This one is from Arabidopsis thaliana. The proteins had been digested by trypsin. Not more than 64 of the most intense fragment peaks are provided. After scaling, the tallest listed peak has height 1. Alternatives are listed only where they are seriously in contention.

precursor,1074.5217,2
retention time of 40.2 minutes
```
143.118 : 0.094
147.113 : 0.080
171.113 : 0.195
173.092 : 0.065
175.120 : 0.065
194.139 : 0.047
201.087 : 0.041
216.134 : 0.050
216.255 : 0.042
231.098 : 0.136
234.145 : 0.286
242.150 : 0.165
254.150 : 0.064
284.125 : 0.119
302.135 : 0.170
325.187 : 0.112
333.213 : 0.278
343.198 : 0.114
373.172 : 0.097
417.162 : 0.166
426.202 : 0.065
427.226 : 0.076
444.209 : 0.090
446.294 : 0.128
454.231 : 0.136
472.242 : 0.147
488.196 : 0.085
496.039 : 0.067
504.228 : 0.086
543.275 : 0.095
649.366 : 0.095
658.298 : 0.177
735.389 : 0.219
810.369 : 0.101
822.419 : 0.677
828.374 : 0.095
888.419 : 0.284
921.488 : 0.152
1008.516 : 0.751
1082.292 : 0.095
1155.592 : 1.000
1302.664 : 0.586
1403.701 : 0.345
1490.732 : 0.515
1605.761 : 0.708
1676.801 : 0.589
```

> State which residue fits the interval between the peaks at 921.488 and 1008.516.
For a gap of 87.028, the match is serine (S), with residue mass 87.032.

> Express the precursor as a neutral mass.
2147.029 Da, where the mass equals 2 times (m/z − 1.00728).

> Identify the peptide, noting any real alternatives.
AVATEADSTFFSVSSSDLVSK
How sure: 0.99
Other possibilities: none close

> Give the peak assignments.
1155.592,y11
1008.516,y10
1605.761,y15
822.419,y8
1676.801,y16
1302.664,y12
1490.732,y14
1403.701,y13
234.145,y2
333.213,y3
735.389,y7
171.113,b2
658.298,b7
302.135,int(ATE)
417.162,int(TEAD)
242.150,b3
921.488,y9
472.242,b5
231.098,int(TE)
454.231,b5-H2O
446.294,y4
284.125,int(ATE-H2O)
343.198,b4
325.187,b4-H2O
373.172,int(ATEA)
828.374,b9-H2O
543.275,b6
143.118,a2
147.113,y1
173.092,int(AT)
216.134,y2-H2O
201.087,int(EA)

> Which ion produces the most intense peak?
It is y11 at m/z 1155.592: the last 11 residues (FSVSSSDLVSK), charge 1+.

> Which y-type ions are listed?
y1, y2, y3, y4, y7, y8, y9, y10, y11, y12, y13, y14, y15 and y16.

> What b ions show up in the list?
b2, b3, b4, b5, b6 and b7.